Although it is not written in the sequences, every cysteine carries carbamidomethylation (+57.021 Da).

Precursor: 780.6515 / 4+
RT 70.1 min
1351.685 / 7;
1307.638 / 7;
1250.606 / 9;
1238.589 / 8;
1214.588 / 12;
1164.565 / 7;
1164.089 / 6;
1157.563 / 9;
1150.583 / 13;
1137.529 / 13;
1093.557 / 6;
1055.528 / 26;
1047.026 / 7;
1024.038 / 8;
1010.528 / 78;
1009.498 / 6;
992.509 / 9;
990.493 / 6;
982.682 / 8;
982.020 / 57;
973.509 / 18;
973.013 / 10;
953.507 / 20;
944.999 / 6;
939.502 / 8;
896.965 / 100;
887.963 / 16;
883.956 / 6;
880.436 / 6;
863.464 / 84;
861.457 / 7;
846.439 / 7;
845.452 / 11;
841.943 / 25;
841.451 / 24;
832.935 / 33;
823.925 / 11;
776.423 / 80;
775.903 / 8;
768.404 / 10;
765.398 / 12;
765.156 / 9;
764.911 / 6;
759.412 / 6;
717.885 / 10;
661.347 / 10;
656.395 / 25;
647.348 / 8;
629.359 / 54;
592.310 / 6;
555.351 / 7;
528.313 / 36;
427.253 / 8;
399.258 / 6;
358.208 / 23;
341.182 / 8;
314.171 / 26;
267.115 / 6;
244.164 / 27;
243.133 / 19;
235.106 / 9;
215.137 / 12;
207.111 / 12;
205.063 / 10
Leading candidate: LEALKTPGTWSHITEQIGM[+15.9949]FSFTGLNPK, 99%
Molecular formula: C142H219N35O42S; Theoretical neutral mass: 3118.5798 Da; Precursor error: -0.9 ppm; Explained intensity: 81%; Backbone bonds with an ion: 19 of 27; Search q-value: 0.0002; From protein: Aspartate aminotransferase, cytoplasmic (Got1, P05201); Position in protein: 342-369; Taxon: Mus musculus; Precursor neutral mass: 3118.577 Da; Order not fixed by the main ion series: L1-E2, P7-H12, G24-L25, P27-K28
Peak assignments: 896.965 = b16++; 863.464 = y8; 776.423 = y7; 1010.528 = y9; 982.020 = b18++; 629.359 = y6; 528.313 = y5; 832.935 = b15++; 244.164 = y2; 1055.528 = b19++; 314.171 = b3; 656.395 = b6; 358.208 = y3; 953.507 = b17++; 243.133 = b2; 973.509 = b18-NH3++; 887.963 = b16-H2O++; 1150.583 = y11-CH4SO; 215.137 = a2; 1214.588 = y11; 207.111 = internal FS-CO; 823.925 = b15-H2O++; 845.452 = y8-H2O; 661.347 = b12++; 717.885 = b13++; 205.063 = internal GM[+15.9949]; 768.404 = b14++; 973.013 = b18-H2O++; 992.509 = y9-H2O; 235.106 = internal FS; 1157.563 = y10; 341.182 = y3-NH3; 427.253 = b4; 1047.026 = b19-NH3++; 555.351 = b5; 846.439 = y8-NH3; 399.258 = a4; 759.412 = y7-NH3; 944.999 = b17-NH3++

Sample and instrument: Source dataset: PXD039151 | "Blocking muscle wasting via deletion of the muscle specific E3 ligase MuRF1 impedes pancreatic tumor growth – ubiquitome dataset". Sampled organism(s): Mus musculus. Conditions of this sample: material: tibialis anterior muscle (pooled); extract: diGly (K-ε-GG) ubiquitin remnant peptide enrichment. Protein digestion was performed with trypsin. These are HCD spectra acquired on Orbitrap Fusion Lumos.